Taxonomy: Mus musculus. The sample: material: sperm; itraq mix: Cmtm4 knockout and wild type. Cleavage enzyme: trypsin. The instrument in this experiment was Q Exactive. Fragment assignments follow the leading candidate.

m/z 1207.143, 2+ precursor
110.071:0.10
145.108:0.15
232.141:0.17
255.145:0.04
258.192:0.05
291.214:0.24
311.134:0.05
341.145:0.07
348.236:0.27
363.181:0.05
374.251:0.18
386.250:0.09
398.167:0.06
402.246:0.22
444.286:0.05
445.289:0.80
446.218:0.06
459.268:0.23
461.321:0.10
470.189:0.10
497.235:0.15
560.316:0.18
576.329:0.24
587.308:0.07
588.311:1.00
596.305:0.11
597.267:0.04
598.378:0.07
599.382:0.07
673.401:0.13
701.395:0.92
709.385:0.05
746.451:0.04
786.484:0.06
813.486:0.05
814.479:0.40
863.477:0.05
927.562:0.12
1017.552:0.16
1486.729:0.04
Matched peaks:
tag ion 145.108
b1 232.141
y1 291.214
internal PEN 341.145
y2 348.236
a3 374.251
internal NEPG 398.167
b3 402.246
y3 445.289
b4 459.268
internal PENE 470.189
a5 560.316
y4 576.329
b5 588.311
a6 673.401
b6 701.395
a7 786.484
b7 814.479
y7 863.477
b8 927.562
y9 1017.552
y13 1486.729
What it could be:
  [iTRAQ4plex]-SGLGELILPENEPGSSIMPGK[iTRAQ4plex]	0.99
Mods: an iTRAQ 4-plex tag on the N-terminus and an iTRAQ 4-plex tag on K21; Calculated monoisotopic mass: 2412.2814 Da; Matched intensity: 82%; Bond coverage: 13 of 20; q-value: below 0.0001; Source protein: Fumarate hydratase, mitochondrial (Fh, P97807); Species: Mus musculus